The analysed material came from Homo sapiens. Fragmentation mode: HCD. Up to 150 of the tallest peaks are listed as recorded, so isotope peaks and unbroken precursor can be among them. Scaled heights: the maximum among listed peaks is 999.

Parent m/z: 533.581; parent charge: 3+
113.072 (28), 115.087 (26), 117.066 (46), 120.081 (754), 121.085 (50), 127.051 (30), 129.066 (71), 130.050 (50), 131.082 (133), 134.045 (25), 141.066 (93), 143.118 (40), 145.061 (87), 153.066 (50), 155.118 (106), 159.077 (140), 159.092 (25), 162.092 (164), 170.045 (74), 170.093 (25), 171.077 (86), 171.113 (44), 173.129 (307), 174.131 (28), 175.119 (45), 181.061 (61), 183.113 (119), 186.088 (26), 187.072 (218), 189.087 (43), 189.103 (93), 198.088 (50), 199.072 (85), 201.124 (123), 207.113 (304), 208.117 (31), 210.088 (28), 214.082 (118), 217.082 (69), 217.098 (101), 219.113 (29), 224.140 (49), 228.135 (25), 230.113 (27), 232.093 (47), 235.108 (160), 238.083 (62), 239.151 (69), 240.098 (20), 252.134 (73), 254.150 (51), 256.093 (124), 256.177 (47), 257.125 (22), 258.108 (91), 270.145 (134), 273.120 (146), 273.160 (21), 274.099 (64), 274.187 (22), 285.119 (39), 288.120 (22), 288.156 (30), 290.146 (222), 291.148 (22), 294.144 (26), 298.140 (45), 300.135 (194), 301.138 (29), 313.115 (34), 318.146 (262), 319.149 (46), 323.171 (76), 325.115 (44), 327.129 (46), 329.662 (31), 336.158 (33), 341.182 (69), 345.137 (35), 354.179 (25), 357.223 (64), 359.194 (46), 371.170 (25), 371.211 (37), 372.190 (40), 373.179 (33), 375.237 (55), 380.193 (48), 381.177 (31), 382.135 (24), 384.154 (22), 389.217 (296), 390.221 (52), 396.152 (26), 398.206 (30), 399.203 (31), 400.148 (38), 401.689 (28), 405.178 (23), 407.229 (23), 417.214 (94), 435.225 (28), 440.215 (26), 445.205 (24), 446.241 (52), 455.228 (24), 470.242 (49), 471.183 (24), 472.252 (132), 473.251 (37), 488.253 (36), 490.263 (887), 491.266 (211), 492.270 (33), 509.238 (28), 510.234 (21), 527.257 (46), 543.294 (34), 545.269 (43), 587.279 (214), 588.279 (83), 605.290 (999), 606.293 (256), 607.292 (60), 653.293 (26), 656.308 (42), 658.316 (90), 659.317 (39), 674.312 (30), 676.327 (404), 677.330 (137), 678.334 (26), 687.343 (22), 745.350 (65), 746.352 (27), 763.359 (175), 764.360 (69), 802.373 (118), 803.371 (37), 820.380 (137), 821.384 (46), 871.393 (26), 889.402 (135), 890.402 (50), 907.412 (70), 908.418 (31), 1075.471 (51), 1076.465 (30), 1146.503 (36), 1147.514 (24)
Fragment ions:
m/z 117.066: int SG-CO
m/z 120.081: imm(F)
m/z 121.085: imm(F)+i
m/z 127.051: int SG-H2O
m/z 129.066: int AG
m/z 131.082: int SA-CO
m/z 134.045: y1
m/z 141.066: int SA-H2O
m/z 143.118: int VA-CO
m/z 145.061: int SG
m/z 159.077: int SA
m/z 171.077: int ST-H2O
m/z 171.113: int VA
m/z 173.129: int TV-CO
m/z 174.131: int TV-CO+i
m/z 183.113: int TV-H2O
m/z 187.072: int GE
m/z 189.087: int ST
m/z 199.072: int ES-H2O
m/z 201.124: int TV
m/z 207.113: a2
m/z 208.117: a2+i
m/z 214.082: int SGS-H2O
m/z 217.082: int ES
m/z 217.098: b2-H2O
m/z 228.135: int VAG
m/z 232.093: int SGS
m/z 235.108: b2
m/z 240.098: int AGE-H2O
m/z 256.177: int VR
m/z 258.108: int AGE
m/z 270.145: int STV-H2O
m/z 273.120: y2-NH3
m/z 288.120: int ADT
m/z 288.156: int STV
m/z 290.146: y2
m/z 291.148: y2+i
m/z 294.144: y5-H2O²⁺
m/z 318.146: b3-H2O
m/z 319.149: b3-H2O+i
m/z 329.662: y6-H2O²⁺
m/z 336.158: b3
m/z 357.223: int TVR
m/z 359.194: int STVA
m/z 372.190: y3-NH3
m/z 373.179: y7-H2O²⁺
m/z 389.217: y3
m/z 390.221: y3+i
m/z 401.689: y8-H2O²⁺
m/z 407.229: a4
m/z 417.214: b4-H2O
m/z 435.225: b4
m/z 445.205: y9-H2O²⁺
m/z 472.252: y4-H2O
m/z 473.251: y4-H2O+i
m/z 488.253: b5-H2O
m/z 490.263: y4
m/z 491.266: y4+i
m/z 492.270: y4+2i
m/z 545.269: b6-H2O
m/z 587.279: y5-H2O
m/z 588.279: y5-H2O+i
m/z 605.290: y5
m/z 606.293: y5+i
m/z 607.292: y5+2i
m/z 658.316: y6-H2O
m/z 659.317: y6-H2O+i
m/z 674.312: b7-H2O
m/z 676.327: y6
m/z 677.330: y6+i
m/z 678.334: y6+2i
m/z 745.350: y7-H2O
m/z 746.352: y7-H2O+i
m/z 763.359: y7
m/z 764.360: y7+i
m/z 802.373: y8-H2O
m/z 803.371: y8-H2O+i
m/z 820.380: y8
m/z 821.384: y8+i
m/z 889.402: y9-H2O
m/z 890.402: y9-H2O+i
m/z 907.412: y9
m/z 908.418: y9+i
m/z 1075.471: y11-H2O
m/z 1076.465: y11-H2O+i
m/z 1146.503: y12-H2O
m/z 1147.514: y12-H2O+i
Top hit: FSTVAGESGSADTVRD [99%]
Mods: none
Chemical formula: C65H103N19O28
From protein: Catalase (CAT, P04040)
Organism: Homo sapiens
Observed mass: 1597.721 Da
Stretches of unproven order: F1-S2, A5-E7